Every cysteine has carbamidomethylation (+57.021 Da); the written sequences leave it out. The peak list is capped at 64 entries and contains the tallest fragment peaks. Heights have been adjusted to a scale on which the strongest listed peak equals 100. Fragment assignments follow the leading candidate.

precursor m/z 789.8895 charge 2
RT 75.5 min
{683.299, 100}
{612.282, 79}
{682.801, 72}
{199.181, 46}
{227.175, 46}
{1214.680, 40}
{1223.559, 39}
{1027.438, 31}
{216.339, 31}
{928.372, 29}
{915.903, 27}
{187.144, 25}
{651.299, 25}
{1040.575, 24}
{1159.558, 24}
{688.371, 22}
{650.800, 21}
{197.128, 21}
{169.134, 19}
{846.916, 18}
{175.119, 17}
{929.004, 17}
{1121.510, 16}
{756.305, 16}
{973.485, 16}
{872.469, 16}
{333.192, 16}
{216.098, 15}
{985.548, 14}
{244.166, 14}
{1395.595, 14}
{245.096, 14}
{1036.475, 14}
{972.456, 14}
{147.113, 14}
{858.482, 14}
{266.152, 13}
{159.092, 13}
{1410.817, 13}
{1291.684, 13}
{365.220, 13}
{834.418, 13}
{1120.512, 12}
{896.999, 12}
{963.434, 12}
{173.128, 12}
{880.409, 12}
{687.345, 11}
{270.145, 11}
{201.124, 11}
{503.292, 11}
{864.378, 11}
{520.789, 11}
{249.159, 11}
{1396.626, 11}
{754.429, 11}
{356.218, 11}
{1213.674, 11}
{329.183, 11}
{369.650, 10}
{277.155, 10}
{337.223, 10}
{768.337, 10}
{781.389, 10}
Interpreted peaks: 175.119: y1; 199.181: a2; 227.175: b2; 356.218: b3; 612.282: y10++; 768.337: y6; 928.372: y7; 963.434: y8-CH4SO; 1027.438: y8; 1159.558: y10-CH4SO; 1223.559: y10
ID: LLEPVVCM(+15.99)SDMLR
Confidence: 0.55
Other candidates: LLEPVVCMSDM(+15.99)LR - 0.45
Measured neutral mass: 1577.764 Da

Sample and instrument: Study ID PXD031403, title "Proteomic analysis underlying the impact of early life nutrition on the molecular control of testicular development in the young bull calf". The sample under study is from Bos taurus. Protease: trypsin. Spectra were recorded on Q Exactive using HCD fragmentation.